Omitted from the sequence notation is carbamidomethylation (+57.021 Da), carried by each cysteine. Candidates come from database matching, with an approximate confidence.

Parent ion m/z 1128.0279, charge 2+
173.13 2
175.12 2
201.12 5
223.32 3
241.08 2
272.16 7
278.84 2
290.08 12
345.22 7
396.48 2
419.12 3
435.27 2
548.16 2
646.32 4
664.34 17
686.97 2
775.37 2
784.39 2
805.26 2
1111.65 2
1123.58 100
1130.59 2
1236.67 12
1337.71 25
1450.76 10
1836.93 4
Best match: CEEEEQLTIPLEGYELFR
Chance of being right: 0.99
Formula: C99H151N23O35S
Calculated mass: 2254.0464 Da
Error: -2.3 ppm
Explained intensity: 71%
Bonds covered: 10 of 17
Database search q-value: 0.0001
Taxon: Nitrososphaera viennensis
Measured neutral mass: 2254.041 Da
Fragment matches:
175.12,y1
290.08,b2
419.12,b3
435.27,y3
548.16,b4
784.39,y6
805.26,b6
1123.58,y9
1236.67,y10
1337.71,y11
1836.93,y15

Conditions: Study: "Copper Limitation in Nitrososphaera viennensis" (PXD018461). Species of origin: Nitrososphaera viennensis EN76. Recorded for this sample: strain: EN76; material: cells; treatment: copper limitation (TETA chelator); time: 13 days; extract: TRIzol protein extract. Proteins were digested with trypsin. The mass spectrometer used for acquisition was Q Exactive Plus. Charge deconvolution was applied to those fragments whose charge was readable.